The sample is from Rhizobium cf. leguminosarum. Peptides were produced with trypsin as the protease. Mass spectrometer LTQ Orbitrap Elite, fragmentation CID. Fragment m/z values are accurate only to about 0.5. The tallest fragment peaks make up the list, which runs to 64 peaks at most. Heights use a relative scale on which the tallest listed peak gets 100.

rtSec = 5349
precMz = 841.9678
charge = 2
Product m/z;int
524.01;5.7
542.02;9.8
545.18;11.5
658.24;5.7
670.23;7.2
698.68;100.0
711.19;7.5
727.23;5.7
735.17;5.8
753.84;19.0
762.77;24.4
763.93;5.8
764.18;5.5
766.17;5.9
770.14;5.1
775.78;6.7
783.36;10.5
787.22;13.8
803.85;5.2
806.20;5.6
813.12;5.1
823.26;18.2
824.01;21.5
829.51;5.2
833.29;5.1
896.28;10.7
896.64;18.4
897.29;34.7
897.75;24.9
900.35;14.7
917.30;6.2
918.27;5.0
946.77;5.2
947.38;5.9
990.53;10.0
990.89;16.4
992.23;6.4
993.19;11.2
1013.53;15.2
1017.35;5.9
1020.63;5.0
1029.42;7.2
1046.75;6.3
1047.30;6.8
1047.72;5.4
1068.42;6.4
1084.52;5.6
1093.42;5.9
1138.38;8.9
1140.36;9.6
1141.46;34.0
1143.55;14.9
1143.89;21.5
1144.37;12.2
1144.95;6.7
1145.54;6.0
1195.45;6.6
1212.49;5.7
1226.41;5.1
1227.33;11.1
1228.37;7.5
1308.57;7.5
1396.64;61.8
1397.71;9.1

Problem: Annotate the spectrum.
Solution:
ion	m/z
y5	545.18
y6	658.24
y7	787.22
y8	900.35
y9	1013.53
y10	1084.52
y11	1141.46
y12	1212.49
y14	1396.64
y14 2+	698.68
y15 2+	762.77
b6	542.02
b8	670.23
b9	783.36
b10	896.28
b12	1138.38
b14	1308.57
y15-H2O 2+	753.84
b6-H2O	524.01
b9-NH3	766.17
y14 isotope	1397.71

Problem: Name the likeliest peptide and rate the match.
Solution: SAQPSAGALLELGIEVK
P(correct): 0.99

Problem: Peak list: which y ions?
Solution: y5, y6, y7, y8, y9, y10, y11, y12, y14 and y15.

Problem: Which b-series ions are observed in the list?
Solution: b6, b8, b9, b10, b12 and b14.

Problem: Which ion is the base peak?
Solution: m/z 698.68: y14 2+, the last 14 residues (PSAGALLELGIEVK), charge 2+.